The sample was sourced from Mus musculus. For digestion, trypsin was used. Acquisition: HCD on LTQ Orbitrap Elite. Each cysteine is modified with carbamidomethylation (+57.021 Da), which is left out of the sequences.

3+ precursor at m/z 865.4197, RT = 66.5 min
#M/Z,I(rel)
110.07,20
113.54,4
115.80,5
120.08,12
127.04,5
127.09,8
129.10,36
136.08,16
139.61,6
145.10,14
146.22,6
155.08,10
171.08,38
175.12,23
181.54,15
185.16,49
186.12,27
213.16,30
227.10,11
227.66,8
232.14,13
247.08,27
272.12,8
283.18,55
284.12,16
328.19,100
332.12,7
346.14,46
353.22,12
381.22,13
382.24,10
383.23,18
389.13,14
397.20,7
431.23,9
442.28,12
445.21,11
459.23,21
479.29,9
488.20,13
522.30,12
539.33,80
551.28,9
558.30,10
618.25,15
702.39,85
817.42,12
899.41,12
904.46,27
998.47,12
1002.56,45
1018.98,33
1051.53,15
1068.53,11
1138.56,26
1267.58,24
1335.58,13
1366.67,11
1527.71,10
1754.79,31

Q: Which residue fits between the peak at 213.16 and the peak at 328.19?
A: Difference 115.03, in line with aspartate (D) (residue mass 115.03).

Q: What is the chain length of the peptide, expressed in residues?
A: 23 amino acid residues.

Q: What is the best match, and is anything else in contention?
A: IVDMVPGKPMCVESFSDYPPLGR [99%]

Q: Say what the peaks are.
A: [(120.08, "Imm-F"), (127.09, "int(PG-CO)"), (136.08, "Imm-Y"), (155.08, "int(PG)"), (175.12, "y1"), (185.16, "a2"), (186.12, "int(GK)"), (213.16, "b2"), (232.14, "y2"), (247.08, "int(DM)"), (283.18, "int(PGK)"), (328.19, "b3"), (346.14, "int(VDM)"), (389.13, "int(PMC)"), (431.23, "a4"), (442.28, "y4"), (445.21, "int(VDMV)"), (459.23, "b4"), (488.20, "int(PMCV)"), (522.30, "y5-NH3"), (539.33, "y5"), (558.30, "b5"), (702.39, "y6"), (817.42, "y7"), (904.46, "y8"), (1018.98, "y18 2+"), (1051.53, "y9"), (1068.53, "y19 2+"), (1138.56, "y10"), (1267.58, "y11"), (1366.67, "y12"), (1754.79, "y15")]

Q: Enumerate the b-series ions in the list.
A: b2, b3, b4 and b5.

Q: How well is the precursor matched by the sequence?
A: Calculated m/z 865.4199 implies an error of -0.2 ppm.

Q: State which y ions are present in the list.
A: y1, y2, y4, y5, y6, y7, y8, y9, y10, y11, y12, y15, y18 and y19.